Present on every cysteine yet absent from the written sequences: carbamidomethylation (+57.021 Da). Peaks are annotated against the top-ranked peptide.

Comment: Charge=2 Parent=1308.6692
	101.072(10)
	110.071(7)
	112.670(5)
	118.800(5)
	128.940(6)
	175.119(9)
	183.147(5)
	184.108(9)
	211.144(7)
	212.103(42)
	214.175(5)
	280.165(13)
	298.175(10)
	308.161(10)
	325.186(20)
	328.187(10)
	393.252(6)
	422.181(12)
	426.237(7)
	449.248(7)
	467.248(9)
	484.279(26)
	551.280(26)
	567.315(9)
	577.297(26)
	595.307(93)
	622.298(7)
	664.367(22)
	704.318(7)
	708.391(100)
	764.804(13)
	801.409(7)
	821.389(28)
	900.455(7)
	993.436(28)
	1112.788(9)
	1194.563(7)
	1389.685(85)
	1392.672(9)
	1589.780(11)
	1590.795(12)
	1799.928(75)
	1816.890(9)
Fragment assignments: 175.119 = y1 +R; 422.181 = y3 +SC; 622.298 = y5 +SI; 821.389 = y7 +QA; 993.436 = y9 +GD; 1389.685 = y13; 1589.780 = y15 +SL; 1799.928 = y17 +PL; 900.455 = y17++; 328.187 = b3 +DVL; 704.318 = b6 +M(+15.99)TQ; 280.165 = internal PLS-H2O; 298.175 = internal PLS; 101.072 = immonium Q; 1590.795 = y15 13C
Potential peptides: {"DVLM(+15.99)TQIPLSLPVSLGDQASISCR": 0.90}
Intensity explained: 39%
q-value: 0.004
From protein: Light chain kappa (Igk, A0A125T906)
Species: Mus musculus
Cleavage: one end was not made by the enzyme
Order not fixed by the main ion series: D1-L3, M4-Q6, P8-L9, S10-L11, P12-L15, G16-D17, Q18-A19, S20-I21, S22-C23

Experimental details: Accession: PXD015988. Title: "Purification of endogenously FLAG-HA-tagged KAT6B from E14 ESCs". Sampled organism(s): Mus musculus. The sample: strain: E14 embryonic stem cells; material: nuclear extract; genotype: endogenous N-terminal FLAG-HA-tagged Kat6b; treatment: FLAG affinity purification, bait KAT6B; extract: anti-FLAG pull-down eluate, in-gel trypsin digest. The proteins were cleaved with trypsin. Instrument and fragmentation method: Orbitrap Fusion Lumos, HCD.